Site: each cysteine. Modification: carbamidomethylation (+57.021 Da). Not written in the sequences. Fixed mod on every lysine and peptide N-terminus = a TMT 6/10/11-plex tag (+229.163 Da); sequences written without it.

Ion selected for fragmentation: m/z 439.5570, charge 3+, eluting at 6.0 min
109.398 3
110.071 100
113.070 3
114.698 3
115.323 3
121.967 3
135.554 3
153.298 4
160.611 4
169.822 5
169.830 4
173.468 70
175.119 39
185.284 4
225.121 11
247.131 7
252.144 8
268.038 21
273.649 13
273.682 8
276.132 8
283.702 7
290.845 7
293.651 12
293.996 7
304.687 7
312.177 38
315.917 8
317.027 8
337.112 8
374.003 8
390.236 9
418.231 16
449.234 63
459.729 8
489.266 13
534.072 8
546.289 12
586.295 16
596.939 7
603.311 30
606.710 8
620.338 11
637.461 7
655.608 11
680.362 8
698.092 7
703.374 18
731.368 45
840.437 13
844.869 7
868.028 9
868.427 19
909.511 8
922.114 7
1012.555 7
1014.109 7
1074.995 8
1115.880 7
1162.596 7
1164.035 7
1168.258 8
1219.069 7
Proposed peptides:
#1 GMAGGQHHHR (99%)
Modified residues: only the fixed ones; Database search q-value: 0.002; Protein match: Large ribosomal subunit protein uL15 (CTHT_0067510, G0SGT6); Species: Chaetomium thermophilum; Order not fixed by the main ion series: G1-M2
Fragment matches: Imm-H 110.071 | y(1) 175.119 | y(3)^2+ 225.121 | y(4)^2+ 293.651 | y(2) 312.177 | a(2) 390.236 | b(2) 418.231 | y(3) 449.234 | b(3) 489.266 | b(4) 546.289 | y(4) 586.295 | b(5) 603.311 | a(6) 703.374 | b(6) 731.368 | a(7) 840.437 | b(7) 868.427

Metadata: In terms of species, the sample is from Thermochaetoides thermophila. Protease for the digest: trypsin. Acquired on Q Exactive Plus with HCD.